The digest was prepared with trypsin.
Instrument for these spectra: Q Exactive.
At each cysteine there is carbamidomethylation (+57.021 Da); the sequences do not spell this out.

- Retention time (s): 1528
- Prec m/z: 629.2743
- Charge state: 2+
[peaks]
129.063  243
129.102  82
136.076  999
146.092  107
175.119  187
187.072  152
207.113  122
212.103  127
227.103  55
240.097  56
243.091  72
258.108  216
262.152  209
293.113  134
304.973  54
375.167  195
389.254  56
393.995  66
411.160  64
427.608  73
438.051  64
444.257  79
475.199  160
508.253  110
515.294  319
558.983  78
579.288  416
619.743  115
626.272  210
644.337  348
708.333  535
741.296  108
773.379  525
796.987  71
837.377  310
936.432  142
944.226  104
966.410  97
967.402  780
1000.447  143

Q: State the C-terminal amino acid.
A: R (arginine).

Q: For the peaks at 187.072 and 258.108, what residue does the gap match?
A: The gap amounts to 71.036; the matching residue is alanine (A) at residue mass 71.037.

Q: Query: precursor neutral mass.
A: From (m/z − 1.00728) × 2 we get 1256.534 Da.

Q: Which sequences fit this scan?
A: EGAYEEAM(+15.99)VSR (99%)

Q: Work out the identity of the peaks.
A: 136.08 = immonium Y | 175.12 = y1 | 187.07 = b2 | 240.10 = b3-H2O | 258.11 = b3 | 262.15 = y2 | 293.11 = int(YE) | 444.26 = y4-CH4SO | 508.25 = y4 | 515.29 = y5-CH4SO | 579.29 = y5 | 644.34 = y6-CH4SO | 708.33 = y6 | 773.38 = y7-CH4SO | 837.38 = y7 | 1000.45 = y8

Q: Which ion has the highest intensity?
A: m/z 136.076 corresponds to immonium Y, i.e. the immonium ion of tyrosine.

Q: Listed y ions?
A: y1, y2, y4, y5, y6, y7 and y8.

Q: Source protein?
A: Cytoadherence linked asexual protein 9 (PF3D7_0935800, Q8I2G2), residues 1244 to 1254.